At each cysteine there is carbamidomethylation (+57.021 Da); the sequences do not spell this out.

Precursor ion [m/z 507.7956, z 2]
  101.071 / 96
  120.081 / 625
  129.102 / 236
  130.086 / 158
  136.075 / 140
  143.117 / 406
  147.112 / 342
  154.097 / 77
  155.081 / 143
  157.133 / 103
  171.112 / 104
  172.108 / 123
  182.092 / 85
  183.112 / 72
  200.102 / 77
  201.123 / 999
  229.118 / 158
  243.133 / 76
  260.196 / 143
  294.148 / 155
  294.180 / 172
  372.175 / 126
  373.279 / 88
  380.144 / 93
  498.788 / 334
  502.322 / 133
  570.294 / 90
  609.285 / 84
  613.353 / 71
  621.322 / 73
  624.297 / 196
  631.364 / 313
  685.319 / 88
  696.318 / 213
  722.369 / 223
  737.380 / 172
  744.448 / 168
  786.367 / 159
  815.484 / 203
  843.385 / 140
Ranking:
1. QAALEELLK (secure)
Error: +0.9 ppm
Bond coverage: 7 of 8
Precursor neutral mass: 1013.577 Da
Fragment ions: 101.071 = a1; 129.102 = y1-H2O; 130.086 = y1-NH3; 147.112 = y1; 172.108 = a2; 182.092 = b2-H2O; 200.102 = b2; 260.196 = y2; 372.175 = int(LEE); 373.279 = y3; 498.788 = prec-H2O^2+; 502.322 = y4; 613.353 = y5-H2O; 624.297 = b6-H2O; 631.364 = y5; 737.380 = b7-H2O; 744.448 = y6; 815.484 = y7

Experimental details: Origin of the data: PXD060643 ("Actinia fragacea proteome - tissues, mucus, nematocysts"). Sample: Actinia fragacea. Conditions of this sample: material: nematocysts; extract: SDT buffer protein extract, trypsin digest. Enzymatic digestion was performed using trypsin. Spectra were acquired on Q Exactive HF.